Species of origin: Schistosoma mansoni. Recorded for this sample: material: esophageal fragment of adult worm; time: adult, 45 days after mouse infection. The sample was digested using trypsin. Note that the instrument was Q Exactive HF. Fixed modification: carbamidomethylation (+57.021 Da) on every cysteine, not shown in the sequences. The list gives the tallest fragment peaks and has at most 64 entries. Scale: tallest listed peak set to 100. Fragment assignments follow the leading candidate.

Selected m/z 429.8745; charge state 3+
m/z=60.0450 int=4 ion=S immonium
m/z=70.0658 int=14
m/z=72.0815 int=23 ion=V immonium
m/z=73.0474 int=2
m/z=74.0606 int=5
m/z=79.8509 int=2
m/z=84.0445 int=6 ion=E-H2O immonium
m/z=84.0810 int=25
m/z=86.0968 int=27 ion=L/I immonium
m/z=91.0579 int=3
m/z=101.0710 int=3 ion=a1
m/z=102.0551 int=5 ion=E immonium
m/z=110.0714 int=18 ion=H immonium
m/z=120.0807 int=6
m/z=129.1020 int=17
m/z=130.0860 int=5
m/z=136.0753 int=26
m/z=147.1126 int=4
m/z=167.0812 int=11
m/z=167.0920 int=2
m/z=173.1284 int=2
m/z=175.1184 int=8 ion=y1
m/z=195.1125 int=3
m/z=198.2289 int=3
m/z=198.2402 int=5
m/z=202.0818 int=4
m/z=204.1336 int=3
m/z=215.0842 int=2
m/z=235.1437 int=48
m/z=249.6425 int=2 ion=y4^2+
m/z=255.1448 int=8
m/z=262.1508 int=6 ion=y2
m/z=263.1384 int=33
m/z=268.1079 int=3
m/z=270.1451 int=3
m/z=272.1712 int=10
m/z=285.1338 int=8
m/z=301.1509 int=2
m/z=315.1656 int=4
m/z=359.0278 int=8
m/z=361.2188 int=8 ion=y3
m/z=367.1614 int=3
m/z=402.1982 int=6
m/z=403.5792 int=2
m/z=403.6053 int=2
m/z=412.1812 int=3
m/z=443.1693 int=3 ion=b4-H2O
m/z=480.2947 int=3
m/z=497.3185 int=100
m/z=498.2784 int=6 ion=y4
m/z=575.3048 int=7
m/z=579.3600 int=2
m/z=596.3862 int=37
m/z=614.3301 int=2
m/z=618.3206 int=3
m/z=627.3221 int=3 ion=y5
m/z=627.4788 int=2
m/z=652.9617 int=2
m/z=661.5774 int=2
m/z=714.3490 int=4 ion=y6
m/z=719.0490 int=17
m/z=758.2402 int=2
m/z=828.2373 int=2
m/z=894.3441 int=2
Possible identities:
* QMSNLSEHVSR | 99%
Error: -1.6 ppm | Explained intensity: 21% | Order taken from the database: Q1-L5